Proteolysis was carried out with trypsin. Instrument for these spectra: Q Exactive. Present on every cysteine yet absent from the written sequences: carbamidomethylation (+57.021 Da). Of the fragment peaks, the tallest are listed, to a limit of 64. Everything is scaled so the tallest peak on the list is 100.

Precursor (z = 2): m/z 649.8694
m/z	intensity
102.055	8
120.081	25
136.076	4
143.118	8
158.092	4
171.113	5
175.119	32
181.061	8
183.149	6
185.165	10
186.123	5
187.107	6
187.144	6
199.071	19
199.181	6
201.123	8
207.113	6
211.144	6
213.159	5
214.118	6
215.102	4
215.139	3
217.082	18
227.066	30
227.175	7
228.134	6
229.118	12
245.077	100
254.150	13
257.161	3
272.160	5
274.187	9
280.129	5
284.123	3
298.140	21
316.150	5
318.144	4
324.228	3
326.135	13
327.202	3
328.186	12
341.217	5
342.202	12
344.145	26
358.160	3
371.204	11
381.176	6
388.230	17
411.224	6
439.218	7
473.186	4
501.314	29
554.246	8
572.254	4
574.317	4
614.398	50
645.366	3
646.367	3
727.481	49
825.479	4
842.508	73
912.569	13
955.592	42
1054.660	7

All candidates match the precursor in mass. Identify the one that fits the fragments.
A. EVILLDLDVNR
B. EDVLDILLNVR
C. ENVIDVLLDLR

Best fit: B
The number of matched b and y ions is 4 for A, 12 for B and 1 for C.

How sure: 99%
Identified fragments:
102.055 → a1
158.092 → y1-NH3
175.119 → y1
185.165 → int(VL-CO)
186.123 → int(NV-CO)
187.107 → int(DV-CO)
199.181 → int(IL-CO)
201.123 → int(LD-CO)
213.159 → int(VL)
214.118 → int(NV)
215.102 → int(DV)
217.082 → a2
227.066 → b2-H2O
227.175 → int(IL)
228.134 → int(LN)
229.118 → int(LD)
245.077 → b2
257.161 → y2-NH3
274.187 → y2
316.150 → a3
326.135 → b3-H2O
327.202 → int(LNV)
328.186 → int(DVL)
341.217 → int(LLN)
342.202 → int(LDI)
344.145 → b3
371.204 → y3-NH3
388.230 → y3
439.218 → b4-H2O
501.314 → y4
554.246 → b5-H2O
572.254 → b5
614.398 → y5
727.481 → y6
825.479 → y7-NH3
842.508 → y7
955.592 → y8
1054.660 → y9